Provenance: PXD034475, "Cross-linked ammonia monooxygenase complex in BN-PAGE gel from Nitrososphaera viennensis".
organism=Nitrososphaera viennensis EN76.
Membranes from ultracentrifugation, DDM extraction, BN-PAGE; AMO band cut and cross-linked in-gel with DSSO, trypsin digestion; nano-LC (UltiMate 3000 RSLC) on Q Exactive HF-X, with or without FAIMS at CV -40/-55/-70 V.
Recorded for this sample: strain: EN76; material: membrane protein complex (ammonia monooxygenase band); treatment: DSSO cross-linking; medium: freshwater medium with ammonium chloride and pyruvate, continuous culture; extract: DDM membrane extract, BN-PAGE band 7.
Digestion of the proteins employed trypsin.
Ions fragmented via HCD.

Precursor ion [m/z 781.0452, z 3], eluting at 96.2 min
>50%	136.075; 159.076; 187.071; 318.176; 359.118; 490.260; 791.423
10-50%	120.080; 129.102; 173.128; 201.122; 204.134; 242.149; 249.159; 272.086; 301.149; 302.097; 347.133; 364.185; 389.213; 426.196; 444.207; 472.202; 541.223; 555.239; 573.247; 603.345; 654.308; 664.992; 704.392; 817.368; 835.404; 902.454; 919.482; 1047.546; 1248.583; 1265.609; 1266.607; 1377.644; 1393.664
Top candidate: DADGITVYLQW(diox)QQSTLTANGK
Match confidence: highly likely
Modified residues: dioxidation on W11
Formula: C101H157N27O37
Precursor mass error: -4.1 ppm
Bonds covered: 17 of 20
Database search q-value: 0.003
Source protein: Uncharacterized protein (NVIE_016740, A0A060HS03)
Observed mass: 2340.114 Da
Order not fixed by the main ion series: D1-A2, Y8-L9, G20-K21
Fragment ions: 791.423 is y8, 359.118 is b4, 187.071 is b2, 159.076 is a2, 490.260 is y5, 136.075 is Imm-Y, 318.176 is y3, 654.308 is b7-H2O, 389.213 is y4, 704.392 is y7, 204.134 is y2, 444.207 is a5, 919.482 is y9, 201.122 is int. TV, 302.097 is b3, 472.202 is b5, 603.345 is y6, 1266.607 is y11 isotope, 1265.609 is y11, 1047.546 is y10, 364.185 is int. TVY, 555.239 is b6-H2O, 835.404 is y14++, 347.133 is int. QW(diox), 173.128 is int. TV-CO, 573.247 is b6, 902.454 is y9-NH3, 1248.583 is y11-NH3, 1393.664 is y12, 129.102 is y1-H2O, 242.149 is int. LQ, 817.368 is b8-H2O, 301.149 is y3-NH3